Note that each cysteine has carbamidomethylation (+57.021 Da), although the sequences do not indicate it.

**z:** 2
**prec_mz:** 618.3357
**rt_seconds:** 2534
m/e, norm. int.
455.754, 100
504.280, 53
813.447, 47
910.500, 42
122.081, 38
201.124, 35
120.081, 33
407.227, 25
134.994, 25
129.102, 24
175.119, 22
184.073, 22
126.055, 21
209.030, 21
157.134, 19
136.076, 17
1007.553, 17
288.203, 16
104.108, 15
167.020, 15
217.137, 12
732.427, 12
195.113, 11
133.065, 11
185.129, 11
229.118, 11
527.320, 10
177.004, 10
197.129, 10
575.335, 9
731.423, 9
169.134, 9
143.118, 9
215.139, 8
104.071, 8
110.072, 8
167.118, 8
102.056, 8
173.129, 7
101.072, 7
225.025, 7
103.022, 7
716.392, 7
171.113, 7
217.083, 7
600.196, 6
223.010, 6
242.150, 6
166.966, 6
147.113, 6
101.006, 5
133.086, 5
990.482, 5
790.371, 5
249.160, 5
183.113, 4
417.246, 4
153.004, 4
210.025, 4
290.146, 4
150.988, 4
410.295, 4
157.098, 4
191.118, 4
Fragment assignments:
y8^2: 455.75
y9^2: 504.28
y7: 813.45
y8: 910.50
a2: 201.12
y7^2: 407.23
y1: 175.12
y9: 1007.55
y2: 288.20
int(PP): 195.11
b2: 229.12
int(PV): 197.13
int(PV-CO): 169.13
int(VA-CO): 143.12
int(PP-CO): 167.12
imm E: 102.06
y6: 716.39
int(VA): 171.11
y3: 417.25
Top hit: DLPPPVAEELR, probability 99%
Chemical formula: C55H90N14O18 | Theoretical neutral mass: 1234.6558 Da | Bonds covered: 7 of 10 | Stretches of unproven order: D1-L2, V6-E8

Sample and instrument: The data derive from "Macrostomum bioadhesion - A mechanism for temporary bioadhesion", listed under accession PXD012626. Sample species: Macrostomum lignano. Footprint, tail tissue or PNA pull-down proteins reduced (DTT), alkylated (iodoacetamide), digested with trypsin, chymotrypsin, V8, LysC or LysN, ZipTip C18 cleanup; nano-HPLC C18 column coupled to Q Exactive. Experimental condition: strain: DV1. Enzyme: trypsin. Instrument = Q Exactive; fragmentation = HCD.